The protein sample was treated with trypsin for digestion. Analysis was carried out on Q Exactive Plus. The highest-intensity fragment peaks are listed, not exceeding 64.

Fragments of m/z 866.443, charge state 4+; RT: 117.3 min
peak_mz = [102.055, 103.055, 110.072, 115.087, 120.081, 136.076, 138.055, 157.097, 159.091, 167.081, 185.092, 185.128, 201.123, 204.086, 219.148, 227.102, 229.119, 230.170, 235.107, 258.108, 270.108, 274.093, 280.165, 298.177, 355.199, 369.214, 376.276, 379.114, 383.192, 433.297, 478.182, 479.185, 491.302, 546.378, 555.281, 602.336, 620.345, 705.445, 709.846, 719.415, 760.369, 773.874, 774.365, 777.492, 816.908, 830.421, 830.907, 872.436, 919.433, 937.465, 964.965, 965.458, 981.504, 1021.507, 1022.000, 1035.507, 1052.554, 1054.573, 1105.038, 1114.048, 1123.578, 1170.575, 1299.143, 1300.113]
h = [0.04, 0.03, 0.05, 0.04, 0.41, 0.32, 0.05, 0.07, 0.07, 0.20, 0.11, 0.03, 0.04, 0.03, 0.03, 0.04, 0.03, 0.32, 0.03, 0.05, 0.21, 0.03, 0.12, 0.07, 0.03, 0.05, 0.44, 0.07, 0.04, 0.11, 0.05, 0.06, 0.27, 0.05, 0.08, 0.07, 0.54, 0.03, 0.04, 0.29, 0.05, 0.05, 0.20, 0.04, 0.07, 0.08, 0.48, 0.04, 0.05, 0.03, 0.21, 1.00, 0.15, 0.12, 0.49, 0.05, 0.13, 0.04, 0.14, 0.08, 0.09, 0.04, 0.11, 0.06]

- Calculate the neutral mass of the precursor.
  It is 3461.743 Da, since (m/z − 1.00728) × 4 gives that value.

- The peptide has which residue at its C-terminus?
  Lysine, i.e. K.

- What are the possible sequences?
  (tmt)-SQ(deam)C(cam)LAEVERDELPGDLPSLAADFVEDK(tmt), 0.90

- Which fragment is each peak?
  - 102.055: Imm-E
- 120.081: Imm-F
- 157.097: internal-PS-CO
- 167.081: internal-PS-H2O
- 185.092: internal-PS
- 185.128: internal-LA
- 201.123: internal-SL
- 229.119: internal-EV
- 230.170: intact tag
- 258.108: internal-AAD
- 270.108: internal-PGD
- 280.165: internal-LPS-H2O
- 298.177: internal-LPS
- 369.214: internal-PSLA
- 376.276: y(1)+
- 383.192: internal-LPGD
- 491.302: y(2)+
- 555.281: internal-PSLAAD
- 602.336: y(3)-H2O+
- 620.345: y(3)+
- 709.846: b(10)++
- 719.415: y(4)+
- 774.365: b(11)++
- 830.907: b(12)++
- 919.433: b(6)+
- 965.458: b(15)++
- 981.504: y(6)+
- 1022.000: b(16)++
- 1035.507: y(7)-NH3+
- 1052.554: y(7)+
- 1105.038: b(18)-H2O++
- 1114.048: b(18)++
- 1123.578: y(8)+
- 1170.575: b(19)++
- 1299.143: b(22)++

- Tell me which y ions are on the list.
  y1, y2, y3, y4, y6, y7 and y8.

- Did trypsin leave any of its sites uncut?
  Total missed: 1 (after R9).